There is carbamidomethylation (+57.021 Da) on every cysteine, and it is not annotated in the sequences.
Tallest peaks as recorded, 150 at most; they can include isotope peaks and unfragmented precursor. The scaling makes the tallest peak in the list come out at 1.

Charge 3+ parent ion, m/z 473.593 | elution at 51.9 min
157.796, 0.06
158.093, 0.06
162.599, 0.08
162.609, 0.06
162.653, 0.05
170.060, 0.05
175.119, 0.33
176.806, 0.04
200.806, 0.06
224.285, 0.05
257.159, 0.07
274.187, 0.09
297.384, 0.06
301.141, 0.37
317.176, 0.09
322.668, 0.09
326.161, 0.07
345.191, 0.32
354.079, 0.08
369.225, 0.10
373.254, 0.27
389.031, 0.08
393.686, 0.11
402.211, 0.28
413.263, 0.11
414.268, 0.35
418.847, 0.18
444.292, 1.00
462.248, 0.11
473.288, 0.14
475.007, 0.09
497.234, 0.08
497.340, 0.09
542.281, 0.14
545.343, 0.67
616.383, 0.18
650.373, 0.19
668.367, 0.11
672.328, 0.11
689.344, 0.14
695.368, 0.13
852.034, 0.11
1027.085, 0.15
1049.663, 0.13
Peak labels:
ion	m/z
y1	175.12
y2	274.19
y3	373.25
y4	444.29
y5	545.34
y6	616.38
b4	542.28
b5	689.34
y1-17	158.09
y2-17	257.16
b2-17	326.16
b5-17	672.33
b6-17(2+)	393.69
Candidate sequences:
* WRQAFNATAVVR [0.99]
Modifications: none; Molecular formula: C64H99N21O16; Bond coverage: 8 of 11; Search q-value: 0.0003; Residues whose order the peaks leave open: W1-A4

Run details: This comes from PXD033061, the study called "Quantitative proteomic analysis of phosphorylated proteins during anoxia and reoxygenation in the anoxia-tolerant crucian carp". Species sampled: Carassius carassius. Recorded for this sample: material: brain; extract: phosphopeptides (TiO2 enrichment). Protease for the digest: trypsin. Instrument = Q Exactive.